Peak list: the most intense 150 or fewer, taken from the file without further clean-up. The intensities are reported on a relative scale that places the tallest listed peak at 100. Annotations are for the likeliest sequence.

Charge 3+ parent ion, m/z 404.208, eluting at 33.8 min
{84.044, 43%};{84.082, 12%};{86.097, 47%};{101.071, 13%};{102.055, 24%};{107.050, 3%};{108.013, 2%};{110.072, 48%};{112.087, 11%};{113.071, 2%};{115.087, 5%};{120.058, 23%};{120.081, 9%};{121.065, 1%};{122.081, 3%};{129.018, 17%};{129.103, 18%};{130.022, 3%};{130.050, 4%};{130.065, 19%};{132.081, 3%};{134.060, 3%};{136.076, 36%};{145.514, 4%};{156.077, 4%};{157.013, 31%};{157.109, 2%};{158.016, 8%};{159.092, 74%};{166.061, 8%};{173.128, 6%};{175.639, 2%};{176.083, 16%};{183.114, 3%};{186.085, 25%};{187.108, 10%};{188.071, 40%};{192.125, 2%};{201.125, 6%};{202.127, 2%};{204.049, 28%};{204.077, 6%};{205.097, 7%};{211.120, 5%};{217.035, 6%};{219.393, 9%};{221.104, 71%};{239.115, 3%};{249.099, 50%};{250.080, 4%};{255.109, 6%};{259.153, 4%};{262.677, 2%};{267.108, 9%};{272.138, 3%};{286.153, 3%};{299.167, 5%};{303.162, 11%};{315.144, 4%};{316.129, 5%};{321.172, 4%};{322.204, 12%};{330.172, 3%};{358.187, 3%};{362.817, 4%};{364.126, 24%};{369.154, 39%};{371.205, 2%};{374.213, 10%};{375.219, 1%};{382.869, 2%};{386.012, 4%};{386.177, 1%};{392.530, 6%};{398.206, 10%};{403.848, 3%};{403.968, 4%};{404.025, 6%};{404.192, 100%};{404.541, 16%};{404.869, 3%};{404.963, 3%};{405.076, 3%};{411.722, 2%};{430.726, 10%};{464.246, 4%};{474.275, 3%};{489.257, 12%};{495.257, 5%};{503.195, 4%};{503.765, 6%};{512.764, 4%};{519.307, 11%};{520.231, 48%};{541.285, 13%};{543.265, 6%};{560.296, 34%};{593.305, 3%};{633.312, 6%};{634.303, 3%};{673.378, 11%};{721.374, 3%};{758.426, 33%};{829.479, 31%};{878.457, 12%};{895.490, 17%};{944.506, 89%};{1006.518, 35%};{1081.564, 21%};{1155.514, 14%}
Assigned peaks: 84.044 (imm E-H2O) | 86.097 (imm L/I) | 101.071 (imm Q) | 102.055 (a1) | 110.072 (imm H) | 112.087 (imm R-NH3) | 134.060 (b2^2) | 159.092 (imm W) | 205.097 (y1) | 239.115 (a2) | 249.099 (b2-H2O) | 267.108 (b2) | 272.138 (y4-NH3^2) | 315.144 (y2-H2O) | 316.129 (y2-NH3) | 364.126 (b3-H2O) | 398.206 (prec-H2O^3) | 430.726 (b7-H2O^2) | 464.246 (y7-NH3^2) | 489.257 (y3) | 503.765 (b8^2) | 520.231 (b4-H2O) | 541.285 (y8^2) | 543.265 (y4-NH3) | 560.296 (y4) | 633.312 (b5-H2O) | 673.378 (y5) | 829.479 (y6) | 878.457 (b7) | 944.506 (y7) | 1006.518 (b8) | 1081.564 (y8)
Peptide: EHDRIARQW, 99%
Modifications: none
Elemental formula: C52H79N19O15
Monoisotopic mass: 1209.6003 Da
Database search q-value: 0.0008
Source protein: Ubiquitin-conjugating enzyme E2 E3 (UBE2E3, Q969T4)
Location: 193-201
Taxon: Homo sapiens

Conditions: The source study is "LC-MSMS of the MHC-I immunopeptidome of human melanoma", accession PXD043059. In terms of species, the sample is from Homo sapiens. The sample: extract: MHC class I immunoprecipitated peptides. No protease was added before measurement. Acquisition was done on orbitrap.